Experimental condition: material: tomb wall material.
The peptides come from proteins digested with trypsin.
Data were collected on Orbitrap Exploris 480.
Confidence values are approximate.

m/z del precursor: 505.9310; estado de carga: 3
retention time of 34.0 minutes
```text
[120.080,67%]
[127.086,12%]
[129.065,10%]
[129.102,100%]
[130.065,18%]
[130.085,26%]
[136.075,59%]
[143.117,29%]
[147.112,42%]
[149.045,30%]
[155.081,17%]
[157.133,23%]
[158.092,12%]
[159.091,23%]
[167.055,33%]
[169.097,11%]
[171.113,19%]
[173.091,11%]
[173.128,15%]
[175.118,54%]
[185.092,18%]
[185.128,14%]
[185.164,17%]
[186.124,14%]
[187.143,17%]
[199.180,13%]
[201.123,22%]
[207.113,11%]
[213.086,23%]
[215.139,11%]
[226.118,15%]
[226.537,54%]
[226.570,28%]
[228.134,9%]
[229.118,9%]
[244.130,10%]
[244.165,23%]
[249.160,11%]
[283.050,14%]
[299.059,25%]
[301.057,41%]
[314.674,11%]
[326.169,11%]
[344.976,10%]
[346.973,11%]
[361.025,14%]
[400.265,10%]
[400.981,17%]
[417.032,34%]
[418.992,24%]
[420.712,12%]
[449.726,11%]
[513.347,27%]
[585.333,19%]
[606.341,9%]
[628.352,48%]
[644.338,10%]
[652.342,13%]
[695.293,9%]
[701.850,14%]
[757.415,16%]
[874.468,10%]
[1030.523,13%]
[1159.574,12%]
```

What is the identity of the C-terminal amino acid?
K, that is, lysine.

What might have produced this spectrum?
IDKESWEDIRPK - 99%

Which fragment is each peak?
129.102  y1-H2O
130.085  y1-NH3
147.112  y1
159.091  immonium W
201.123  a2
229.118  b2
244.165  y2
400.265  y3
513.347  y4
644.338  y10 2+
701.850  y11 2+
757.415  y6
1030.523  y8
1159.574  y9